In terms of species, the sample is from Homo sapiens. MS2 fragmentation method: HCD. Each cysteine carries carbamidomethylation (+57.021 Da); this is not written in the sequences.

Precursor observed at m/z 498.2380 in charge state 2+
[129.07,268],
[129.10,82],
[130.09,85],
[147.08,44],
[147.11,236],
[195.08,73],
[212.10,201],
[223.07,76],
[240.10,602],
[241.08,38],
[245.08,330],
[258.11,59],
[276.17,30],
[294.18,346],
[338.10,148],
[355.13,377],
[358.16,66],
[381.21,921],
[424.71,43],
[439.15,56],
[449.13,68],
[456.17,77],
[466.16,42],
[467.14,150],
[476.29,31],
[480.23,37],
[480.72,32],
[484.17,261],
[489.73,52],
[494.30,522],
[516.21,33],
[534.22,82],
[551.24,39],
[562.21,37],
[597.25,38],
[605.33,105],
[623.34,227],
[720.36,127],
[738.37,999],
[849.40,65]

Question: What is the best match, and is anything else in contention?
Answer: {"EQDELSFK": "99%"}

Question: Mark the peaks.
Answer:
- y1, 147.11
- y2, 294.18
- y3, 381.21
- y4, 494.30
- y5, 623.34
- y6, 738.37
- b2, 258.11
- y1-H2O, 129.10
- y1-NH3, 130.09
- y2-H2O, 276.17
- y4-H2O, 476.29
- y5-H2O, 605.33
- y6-H2O, 720.36
- y7-NH3, 849.40
- y7-H2O++, 424.71
- b2-H2O, 240.10
- b2-NH3, 241.08
- b3-H2O, 355.13
- b4-H2O, 484.17
- b5-H2O, 597.25
- prec-NH3++, 489.73
- int(DE), 245.08
- int(DEL), 358.16

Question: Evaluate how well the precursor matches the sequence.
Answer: m/z calculated: 498.2376. Resulting error: +0.7 ppm.

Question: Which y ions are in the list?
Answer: y1, y2, y3, y4, y5 and y6.